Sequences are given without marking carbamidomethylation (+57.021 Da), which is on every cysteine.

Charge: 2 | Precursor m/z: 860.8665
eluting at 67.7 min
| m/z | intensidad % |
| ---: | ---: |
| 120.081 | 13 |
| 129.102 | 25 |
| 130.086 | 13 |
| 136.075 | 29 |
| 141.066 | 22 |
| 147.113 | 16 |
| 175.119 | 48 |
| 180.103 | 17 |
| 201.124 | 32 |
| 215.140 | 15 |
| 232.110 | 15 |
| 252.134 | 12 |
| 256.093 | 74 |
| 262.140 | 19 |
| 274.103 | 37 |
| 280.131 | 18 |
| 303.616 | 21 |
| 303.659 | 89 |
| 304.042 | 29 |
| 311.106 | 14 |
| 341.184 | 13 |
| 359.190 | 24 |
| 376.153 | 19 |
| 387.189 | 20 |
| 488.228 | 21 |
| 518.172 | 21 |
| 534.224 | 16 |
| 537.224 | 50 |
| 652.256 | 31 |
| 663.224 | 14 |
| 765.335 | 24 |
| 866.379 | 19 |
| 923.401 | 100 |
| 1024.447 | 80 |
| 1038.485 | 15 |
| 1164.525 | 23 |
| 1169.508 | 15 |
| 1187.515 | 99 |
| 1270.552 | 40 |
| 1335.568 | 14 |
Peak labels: 136.075: imm. Y, 141.066: b(2)-H2O, 175.119: y(1), 215.140: internal TL, 256.093: b(3)-H2O, 274.103: b(3), 311.106: internal M(ox)Y, 359.190: a(4), 376.153: internal DIM(ox), 387.189: b(4), 534.224: b(5), 537.224: y(3), 652.256: y(4), 765.335: y(5), 866.379: y(6), 923.401: y(7), 1024.447: y(8), 1169.508: y(9)-H2O, 1187.515: y(9), 1270.552: y(10)-CH4SO
Top candidate: GTDIM(ox)YTGTLDCW(ox)R - 0.90
Formula: C72H109N19O26S2; Calculated monoisotopic mass: 1719.7233 Da; Cleavages seen: 10 of 13

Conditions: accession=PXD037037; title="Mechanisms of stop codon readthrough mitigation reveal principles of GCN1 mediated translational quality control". Species listed for the study: Caenorhabditis elegans and Homo sapiens. The digestion used trypsin. The instrument in this experiment was Q Exactive HF; ions were fragmented by HCD.